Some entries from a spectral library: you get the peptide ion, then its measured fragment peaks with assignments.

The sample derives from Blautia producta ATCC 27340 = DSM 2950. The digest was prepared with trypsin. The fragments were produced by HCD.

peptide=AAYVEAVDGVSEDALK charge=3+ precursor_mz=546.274
101.071 114
102.055 295 Imm-E
110.071 165
115.086 170 a2
116.070 137
120.065 94
120.080 237
127.086 103
129.102 375 y1-H2O
130.049 174
130.086 215 y1-NH3
136.075 973 Imm-Y
141.102 149
147.076 126
147.112 275 y1
155.081 166
159.112 152
169.097 116
173.127 165
175.118 113
186.123 408
187.071 104
187.107 174
197.128 112
199.070 127
201.086 99
201.122 328
213.086 128
215.102 95
217.081 110
217.136 344
229.117 155
230.113 112
235.143 112
244.129 154 internal GVS
245.131 159
258.143 100
260.196 134 y2
284.124 194
300.154 176 internal VEA
303.176 141
306.144 141 b3
312.154 148
325.187 106
332.107 143 internal SED
403.143 163 internal SEDA
446.260 169 y4
453.105 97
505.726 240
575.299 132 y5
605.294 153 b6
628.349 194
662.333 999 y6
743.368 235
749.386 200
761.391 120 y7
776.337 103
790.449 95
818.419 153 y8
848.464 202
906.423 299
927.546 97
933.458 244 y9
993.453 280
Confidence: confident, 99%

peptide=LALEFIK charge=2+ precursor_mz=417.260
102.055 264 Imm-E
102.091 226
110.071 229
116.070 366
120.080 530 Imm-F
123.116 309
127.086 160
129.101 636 y1-H2O
130.049 174
130.085 570 y1-NH3
143.117 173
147.112 707 y1
157.132 826 a2
159.090 213
162.366 133
175.117 258
184.133 159
185.127 352 b2
215.137 166 internal LE-CO
226.150 155
233.162 297
243.131 300 internal LE
246.032 159
255.113 332
260.195 529 y2
296.002 274
302.193 193
314.168 179 internal ALE
390.200 570 internal LEF
395.201 199
396.673 192
400.084 175
407.261 494 y3
461.232 242 internal ALEF
536.302 236 y4
628.334 182
649.389 999 y5
720.426 991 y6
759.110 201
Confidence: confident, 99%

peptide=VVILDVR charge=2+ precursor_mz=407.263
101.071 38
102.054 62
102.091 76
110.071 46
116.070 40
120.080 135
123.116 51
129.101 116
130.064 20
130.085 64
136.074 104
147.112 99
148.059 19
157.060 38
158.091 29 y1-NH3
171.148 728 a2
171.163 25
175.071 23
175.085 34
175.117 163 y1
184.169 20
185.090 18
185.163 133 internal VI-CO
187.106 27 internal DV-CO
199.142 250 b2
199.178 46 internal IL-CO
201.121 36 internal LD-CO
202.106 32
204.134 19
213.085 21
213.158 31 internal VI
215.102 20 internal DV
215.138 115
227.174 43 internal IL
229.117 29 internal LD
234.176 189
242.149 28
243.133 51
257.160 33 y2-NH3
262.138 37
274.185 999 y2
300.182 21
302.194 64
312.226 26 b3
319.626 18
342.197 29 internal ILD
359.189 260
372.184 47 y3-NH3
389.211 119 y3
390.224 22
420.140 21
456.291 137
489.266 35
490.225 19
502.294 166 y4
554.526 20
571.314 86
598.355 32 y5-NH3
602.346 57
611.262 34
615.377 859 y5
684.399 36
714.443 168 y6
726.284 46
Confidence: confident, 99%

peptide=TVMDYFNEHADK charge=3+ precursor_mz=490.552
101.071 130
102.055 236 Imm-E
104.053 144 Imm-M
110.071 138 Imm-H
116.070 70
120.081 535 Imm-F
128.107 99
129.102 340 y1-H2O
130.050 150
130.086 103 y1-NH3
136.075 372 Imm-Y
141.066 54
147.076 60
147.113 184 y1
148.060 98
155.117 96
156.076 56
157.134 50
159.076 58
173.128 999 a2
175.119 67
183.112 70 b2-H2O
187.142 51
197.128 50
201.070 58
201.123 308 b2
213.087 70
217.133 141
226.118 65
227.102 137
229.118 156
229.154 142
231.115 62 internal VM
235.143 53
244.129 121 y2-H2O
245.129 181
247.074 143 internal MD
251.102 128
259.179 90
262.140 111 y2
263.102 94
263.138 75
283.142 50
344.180 301
374.171 101
405.651 54
410.137 76 internal MDY
416.216 55
452.180 62
469.699 99
470.235 113 y4
472.242 86
531.313 59
532.315 65
569.741 63 y9^2
599.259 62
713.314 176 y6
716.430 52
735.344 51
831.465 77
860.386 216 y7
1023.447 143 y8
1138.469 104 y9
1139.495 70
Confidence: confident, 99%